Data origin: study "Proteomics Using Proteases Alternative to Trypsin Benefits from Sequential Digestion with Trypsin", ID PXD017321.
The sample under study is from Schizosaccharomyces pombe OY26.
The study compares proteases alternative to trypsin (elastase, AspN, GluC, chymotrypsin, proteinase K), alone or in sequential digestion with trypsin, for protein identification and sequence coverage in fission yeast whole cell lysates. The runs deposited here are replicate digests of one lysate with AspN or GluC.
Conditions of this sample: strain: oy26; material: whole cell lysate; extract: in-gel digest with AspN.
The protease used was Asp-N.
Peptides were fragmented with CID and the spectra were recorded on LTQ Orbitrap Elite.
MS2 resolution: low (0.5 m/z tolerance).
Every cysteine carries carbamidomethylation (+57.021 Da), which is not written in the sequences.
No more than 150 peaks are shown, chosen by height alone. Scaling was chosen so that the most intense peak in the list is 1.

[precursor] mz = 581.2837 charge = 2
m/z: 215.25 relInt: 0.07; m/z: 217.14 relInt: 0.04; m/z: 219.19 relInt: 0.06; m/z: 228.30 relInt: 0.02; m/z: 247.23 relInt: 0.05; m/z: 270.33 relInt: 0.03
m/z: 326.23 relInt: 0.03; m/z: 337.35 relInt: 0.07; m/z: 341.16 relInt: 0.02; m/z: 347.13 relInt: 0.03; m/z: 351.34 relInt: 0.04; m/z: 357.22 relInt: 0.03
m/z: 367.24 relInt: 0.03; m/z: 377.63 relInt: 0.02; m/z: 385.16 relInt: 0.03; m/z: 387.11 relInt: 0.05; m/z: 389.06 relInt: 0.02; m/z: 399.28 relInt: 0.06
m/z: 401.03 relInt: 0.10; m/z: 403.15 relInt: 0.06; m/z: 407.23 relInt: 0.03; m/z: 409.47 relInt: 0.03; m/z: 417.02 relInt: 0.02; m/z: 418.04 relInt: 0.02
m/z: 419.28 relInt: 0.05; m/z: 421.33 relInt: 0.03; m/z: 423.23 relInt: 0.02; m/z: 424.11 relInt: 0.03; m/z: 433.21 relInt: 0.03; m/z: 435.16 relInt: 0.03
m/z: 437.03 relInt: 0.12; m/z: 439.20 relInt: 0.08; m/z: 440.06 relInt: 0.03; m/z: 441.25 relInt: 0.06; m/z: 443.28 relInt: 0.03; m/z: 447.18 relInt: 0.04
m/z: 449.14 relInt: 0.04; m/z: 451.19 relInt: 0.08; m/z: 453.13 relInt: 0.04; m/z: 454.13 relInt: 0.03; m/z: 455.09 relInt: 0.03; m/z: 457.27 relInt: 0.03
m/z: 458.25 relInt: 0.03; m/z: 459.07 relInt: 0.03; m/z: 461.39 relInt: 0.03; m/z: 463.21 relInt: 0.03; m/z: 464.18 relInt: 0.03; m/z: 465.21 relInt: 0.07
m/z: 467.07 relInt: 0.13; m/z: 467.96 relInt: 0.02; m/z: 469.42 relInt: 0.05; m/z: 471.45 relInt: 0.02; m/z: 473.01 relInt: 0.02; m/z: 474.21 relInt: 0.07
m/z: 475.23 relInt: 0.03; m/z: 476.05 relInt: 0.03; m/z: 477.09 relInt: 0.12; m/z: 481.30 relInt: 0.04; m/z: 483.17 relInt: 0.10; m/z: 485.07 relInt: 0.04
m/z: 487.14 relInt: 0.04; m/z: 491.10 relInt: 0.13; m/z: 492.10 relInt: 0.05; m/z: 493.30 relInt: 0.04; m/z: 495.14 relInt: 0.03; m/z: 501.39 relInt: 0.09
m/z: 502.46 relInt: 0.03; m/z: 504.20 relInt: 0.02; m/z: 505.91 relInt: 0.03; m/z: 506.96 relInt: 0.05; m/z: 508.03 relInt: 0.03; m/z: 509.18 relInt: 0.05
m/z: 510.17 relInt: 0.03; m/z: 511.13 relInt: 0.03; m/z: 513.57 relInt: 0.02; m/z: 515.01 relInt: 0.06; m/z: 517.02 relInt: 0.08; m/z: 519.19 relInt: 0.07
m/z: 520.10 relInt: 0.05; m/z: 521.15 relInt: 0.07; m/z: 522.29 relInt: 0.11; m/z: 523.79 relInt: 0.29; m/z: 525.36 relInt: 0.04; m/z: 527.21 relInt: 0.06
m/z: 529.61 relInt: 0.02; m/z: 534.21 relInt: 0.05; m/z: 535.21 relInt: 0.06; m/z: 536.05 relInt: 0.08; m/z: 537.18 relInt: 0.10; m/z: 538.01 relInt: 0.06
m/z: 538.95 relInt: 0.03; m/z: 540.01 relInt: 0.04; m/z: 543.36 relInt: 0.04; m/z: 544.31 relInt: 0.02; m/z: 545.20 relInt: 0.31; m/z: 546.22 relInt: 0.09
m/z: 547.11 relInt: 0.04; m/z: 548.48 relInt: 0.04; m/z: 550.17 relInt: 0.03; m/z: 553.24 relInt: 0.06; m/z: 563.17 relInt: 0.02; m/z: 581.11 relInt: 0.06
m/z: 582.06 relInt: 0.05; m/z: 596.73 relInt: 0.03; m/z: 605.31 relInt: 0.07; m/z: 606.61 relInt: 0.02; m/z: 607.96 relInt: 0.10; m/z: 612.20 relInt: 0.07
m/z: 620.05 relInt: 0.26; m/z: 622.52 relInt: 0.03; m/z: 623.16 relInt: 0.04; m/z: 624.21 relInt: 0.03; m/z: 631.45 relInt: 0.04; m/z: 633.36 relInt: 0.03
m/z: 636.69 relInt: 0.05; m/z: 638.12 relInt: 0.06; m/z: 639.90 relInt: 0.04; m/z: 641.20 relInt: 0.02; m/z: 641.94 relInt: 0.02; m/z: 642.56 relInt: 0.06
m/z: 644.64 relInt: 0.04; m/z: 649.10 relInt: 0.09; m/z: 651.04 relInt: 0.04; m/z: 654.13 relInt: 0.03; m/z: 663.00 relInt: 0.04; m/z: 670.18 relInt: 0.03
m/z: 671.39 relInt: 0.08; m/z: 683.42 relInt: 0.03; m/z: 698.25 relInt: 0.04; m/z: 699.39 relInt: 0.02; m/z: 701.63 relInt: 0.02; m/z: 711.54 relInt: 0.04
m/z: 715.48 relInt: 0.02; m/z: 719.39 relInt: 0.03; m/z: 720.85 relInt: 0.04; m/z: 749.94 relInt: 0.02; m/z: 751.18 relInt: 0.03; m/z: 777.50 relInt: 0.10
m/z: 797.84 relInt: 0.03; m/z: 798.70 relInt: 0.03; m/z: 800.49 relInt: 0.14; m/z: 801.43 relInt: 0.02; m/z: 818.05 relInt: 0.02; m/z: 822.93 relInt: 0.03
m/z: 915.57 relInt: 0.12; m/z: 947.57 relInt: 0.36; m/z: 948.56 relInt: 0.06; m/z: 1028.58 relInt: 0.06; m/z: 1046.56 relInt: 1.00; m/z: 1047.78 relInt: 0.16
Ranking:
1. MDPFSAQGIVP	low, 45%
2. DMPFSAQGIVP	very low, 30%
Two adjacent residues could be the other way round.
Assignments (first sequence):
1046.56 b10
947.57 b9
800.49 y8-H2O
491.10 b4
915.57 y9
777.50 b7
649.10 b6
671.39 y7
215.25 y2
948.56 b9 isotope
492.10 b4 isotope